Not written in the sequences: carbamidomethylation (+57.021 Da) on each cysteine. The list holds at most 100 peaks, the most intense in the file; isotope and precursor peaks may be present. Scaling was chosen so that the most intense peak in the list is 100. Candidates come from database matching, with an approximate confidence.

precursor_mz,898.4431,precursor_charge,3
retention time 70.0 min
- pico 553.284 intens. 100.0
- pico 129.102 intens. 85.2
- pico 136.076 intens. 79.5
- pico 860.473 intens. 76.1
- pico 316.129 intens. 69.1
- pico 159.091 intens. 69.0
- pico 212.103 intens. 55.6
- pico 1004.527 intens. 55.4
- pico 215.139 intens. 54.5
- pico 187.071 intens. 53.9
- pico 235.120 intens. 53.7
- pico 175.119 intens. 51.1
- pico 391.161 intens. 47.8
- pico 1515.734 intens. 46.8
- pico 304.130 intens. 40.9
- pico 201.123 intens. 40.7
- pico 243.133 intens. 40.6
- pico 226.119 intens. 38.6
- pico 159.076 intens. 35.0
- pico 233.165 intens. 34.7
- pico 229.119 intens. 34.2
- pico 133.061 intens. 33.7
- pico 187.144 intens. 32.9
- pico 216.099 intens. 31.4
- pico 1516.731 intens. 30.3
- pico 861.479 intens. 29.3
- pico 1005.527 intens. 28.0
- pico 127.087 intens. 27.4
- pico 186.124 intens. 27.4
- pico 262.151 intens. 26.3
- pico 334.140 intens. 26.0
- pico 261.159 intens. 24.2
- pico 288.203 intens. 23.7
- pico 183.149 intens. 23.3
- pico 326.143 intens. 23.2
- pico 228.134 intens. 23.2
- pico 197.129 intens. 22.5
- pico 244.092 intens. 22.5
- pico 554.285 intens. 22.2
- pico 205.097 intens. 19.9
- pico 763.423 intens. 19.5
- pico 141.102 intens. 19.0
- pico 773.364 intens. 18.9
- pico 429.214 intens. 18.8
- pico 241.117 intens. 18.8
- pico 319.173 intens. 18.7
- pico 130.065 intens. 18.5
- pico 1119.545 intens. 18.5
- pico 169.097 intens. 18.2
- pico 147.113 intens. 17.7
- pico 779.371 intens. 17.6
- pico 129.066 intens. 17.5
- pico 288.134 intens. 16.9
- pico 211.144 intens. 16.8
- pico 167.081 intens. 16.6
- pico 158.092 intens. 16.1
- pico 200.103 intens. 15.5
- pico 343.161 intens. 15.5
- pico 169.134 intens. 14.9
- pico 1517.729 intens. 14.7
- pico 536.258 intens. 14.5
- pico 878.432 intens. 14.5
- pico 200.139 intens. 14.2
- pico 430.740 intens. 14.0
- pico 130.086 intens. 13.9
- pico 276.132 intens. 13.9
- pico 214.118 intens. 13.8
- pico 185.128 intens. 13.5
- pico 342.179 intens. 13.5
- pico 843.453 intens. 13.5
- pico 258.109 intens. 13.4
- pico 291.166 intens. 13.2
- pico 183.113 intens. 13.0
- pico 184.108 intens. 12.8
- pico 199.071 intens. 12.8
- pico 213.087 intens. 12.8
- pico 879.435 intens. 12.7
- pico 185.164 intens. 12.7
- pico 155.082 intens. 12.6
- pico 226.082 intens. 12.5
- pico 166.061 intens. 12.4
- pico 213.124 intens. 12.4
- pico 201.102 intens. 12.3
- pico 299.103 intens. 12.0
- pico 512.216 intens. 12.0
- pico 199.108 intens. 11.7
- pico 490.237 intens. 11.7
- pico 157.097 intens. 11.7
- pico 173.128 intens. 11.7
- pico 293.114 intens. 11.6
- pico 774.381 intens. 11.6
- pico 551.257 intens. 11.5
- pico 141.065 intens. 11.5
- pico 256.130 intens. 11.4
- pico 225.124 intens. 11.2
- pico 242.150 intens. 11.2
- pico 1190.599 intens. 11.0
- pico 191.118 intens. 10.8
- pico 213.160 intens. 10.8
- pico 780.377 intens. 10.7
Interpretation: DAFGVWEIFLPNNADGSPPIPHGSR
Match confidence: almost certain, 99%
Modified residues: none
Formula: C123H177N33O36
Calculated mass: 2692.3034 Da
Precursor error: +1.5 ppm
Bond coverage: 13 of 24
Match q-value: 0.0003
Order not fixed by the main ion series: D1-A2, V5-L10, P11-N13, G16-S17, P19-I20, P21-H22
Ions assigned:
158.092: y1-17
159.076: a2
159.091: imm(W)
175.119: y1
187.071: b2
244.092: internal ADG
262.151: y2
276.132: internal AFG
316.129: b3-18
319.173: y3
334.140: b3
391.161: b4
429.214: internal WEI
430.740: y8(2+)
536.258: y5-17
553.284: y5
554.285: y5 isotope
763.423: y7
843.453: y8-17
860.473: y8
861.479: y8 isotope
1004.527: y10
1005.527: y10 isotope
1119.545: y11
1190.599: y12
1515.734: y15
1516.731: y15 isotope
1517.729: y15 2nd isotope

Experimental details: The digesting enzyme was trypsin. MS/MS fragmentation: HCD.